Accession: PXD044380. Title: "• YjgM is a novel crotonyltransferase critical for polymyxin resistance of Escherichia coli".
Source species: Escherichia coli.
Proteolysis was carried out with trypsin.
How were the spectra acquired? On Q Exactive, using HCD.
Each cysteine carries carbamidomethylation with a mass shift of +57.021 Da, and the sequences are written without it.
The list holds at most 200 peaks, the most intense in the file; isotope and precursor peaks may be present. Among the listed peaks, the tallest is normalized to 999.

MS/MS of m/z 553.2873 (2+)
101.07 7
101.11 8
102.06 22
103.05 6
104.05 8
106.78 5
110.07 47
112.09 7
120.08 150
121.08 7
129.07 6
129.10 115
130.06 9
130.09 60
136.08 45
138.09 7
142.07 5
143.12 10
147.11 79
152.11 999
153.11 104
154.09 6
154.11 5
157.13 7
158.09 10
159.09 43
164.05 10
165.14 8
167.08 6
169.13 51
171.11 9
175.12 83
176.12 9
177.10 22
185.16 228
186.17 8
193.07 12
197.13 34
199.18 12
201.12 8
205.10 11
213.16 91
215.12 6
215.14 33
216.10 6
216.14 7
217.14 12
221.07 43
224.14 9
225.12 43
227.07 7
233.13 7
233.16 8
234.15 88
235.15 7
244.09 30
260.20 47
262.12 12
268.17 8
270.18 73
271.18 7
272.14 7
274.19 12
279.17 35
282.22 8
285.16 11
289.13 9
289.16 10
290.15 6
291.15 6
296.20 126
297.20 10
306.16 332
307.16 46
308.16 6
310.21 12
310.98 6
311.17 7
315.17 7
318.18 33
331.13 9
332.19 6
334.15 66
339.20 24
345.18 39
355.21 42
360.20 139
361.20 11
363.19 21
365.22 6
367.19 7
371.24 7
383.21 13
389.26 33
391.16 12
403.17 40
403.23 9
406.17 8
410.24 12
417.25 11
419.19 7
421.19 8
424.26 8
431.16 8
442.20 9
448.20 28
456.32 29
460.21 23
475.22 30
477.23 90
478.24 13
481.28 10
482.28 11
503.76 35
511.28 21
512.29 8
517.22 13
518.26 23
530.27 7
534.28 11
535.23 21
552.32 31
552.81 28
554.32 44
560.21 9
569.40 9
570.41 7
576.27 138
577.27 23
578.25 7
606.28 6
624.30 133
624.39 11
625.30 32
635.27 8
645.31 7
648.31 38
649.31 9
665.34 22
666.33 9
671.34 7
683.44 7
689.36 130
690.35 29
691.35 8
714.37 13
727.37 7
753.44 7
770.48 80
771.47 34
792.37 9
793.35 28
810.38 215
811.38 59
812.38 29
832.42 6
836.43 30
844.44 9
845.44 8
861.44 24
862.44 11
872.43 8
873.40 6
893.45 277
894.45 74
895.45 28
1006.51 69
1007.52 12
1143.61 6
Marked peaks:
147.11  y1+ +K
234.15  y2+ +S
363.19  y3+ +E
477.23  y4+ +N
624.30  y5+ +F
810.38  y6+ +W
1006.51  y7+ +K(cr)
503.76  y7++
296.20  b2+ +VK(cr)
482.28  b3+ +W
872.43  b6+ +FNE
129.10  y1-H2O+
130.09  y1-NH3+
216.14  y2-H2O+
345.18  y3-H2O+
460.21  y4-NH3+
606.28  y5-H2O+
792.37  y6-H2O+
793.35  y6-NH3+
279.17  b2-NH3+
844.44  a6+
331.13  internal NES
391.16  internal FNE
448.20  internal WFN
101.11  immonium K
102.06  immonium E
120.08  immonium F
159.09  immonium W
121.08  immonium F isotope
235.15  y2+ isotope
297.20  b2+ isotope
478.24  y4+ isotope
625.30  y5+ isotope
811.38  y6+ isotope
812.38  y6+ 2nd isotope
845.44  a6+ isotope
Leading candidate: VK(cr)WFNESK [0.90]
Error: -0.3 ppm
Matched intensity: 26%
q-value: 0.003
Order not shown by the fragments: none